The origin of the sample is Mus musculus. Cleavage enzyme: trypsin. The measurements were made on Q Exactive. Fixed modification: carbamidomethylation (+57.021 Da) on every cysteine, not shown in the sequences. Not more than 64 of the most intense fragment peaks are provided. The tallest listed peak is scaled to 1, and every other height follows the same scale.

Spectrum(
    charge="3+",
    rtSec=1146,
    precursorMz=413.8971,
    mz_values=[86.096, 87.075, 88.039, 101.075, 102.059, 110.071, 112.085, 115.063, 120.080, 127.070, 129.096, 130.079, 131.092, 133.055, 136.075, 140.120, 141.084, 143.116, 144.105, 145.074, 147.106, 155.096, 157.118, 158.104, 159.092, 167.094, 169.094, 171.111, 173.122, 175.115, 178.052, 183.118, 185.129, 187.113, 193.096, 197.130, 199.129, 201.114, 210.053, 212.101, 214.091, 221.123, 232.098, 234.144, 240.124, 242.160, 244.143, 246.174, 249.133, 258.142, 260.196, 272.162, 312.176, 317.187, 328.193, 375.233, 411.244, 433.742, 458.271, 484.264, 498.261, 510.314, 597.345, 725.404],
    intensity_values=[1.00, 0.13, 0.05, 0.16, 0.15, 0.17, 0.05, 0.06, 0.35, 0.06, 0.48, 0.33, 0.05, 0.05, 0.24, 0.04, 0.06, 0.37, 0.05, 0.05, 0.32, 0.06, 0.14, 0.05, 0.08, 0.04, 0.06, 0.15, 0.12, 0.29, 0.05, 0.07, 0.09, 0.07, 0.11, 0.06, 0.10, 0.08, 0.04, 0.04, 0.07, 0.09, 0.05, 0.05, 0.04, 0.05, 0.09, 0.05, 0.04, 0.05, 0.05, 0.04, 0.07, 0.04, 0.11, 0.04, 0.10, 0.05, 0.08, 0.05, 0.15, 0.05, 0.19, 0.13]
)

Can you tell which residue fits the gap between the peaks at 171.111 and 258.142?
Taking the difference yields 87.031, in agreement with serine (S), residue mass 87.032.

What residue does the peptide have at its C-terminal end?
Arginine, symbol R.

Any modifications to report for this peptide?
Negative.

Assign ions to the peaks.
* 86.096 = imm. L/I
* 143.116 = a2
* 597.345 = y5
* 110.071 = imm. H
* 171.111 = b2
* 725.404 = y6
* 411.244 = y3
* 312.176 = y2
* 112.085 = imm. R-NH3
* 258.142 = b3
* 510.314 = y4

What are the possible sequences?
* VASSGLQSVVHR (prob. 99%)

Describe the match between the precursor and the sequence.
m/z calculated: 413.8983. Resulting error: -2.9 ppm.

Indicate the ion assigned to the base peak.
m/z 86.096, ion imm. L/I, the immonium ion of leucine or isoleucine.

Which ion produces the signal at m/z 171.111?
The ion b2 gives the peak at m/z 171.111; it corresponds to the first 2 residues (VA), charge 1+.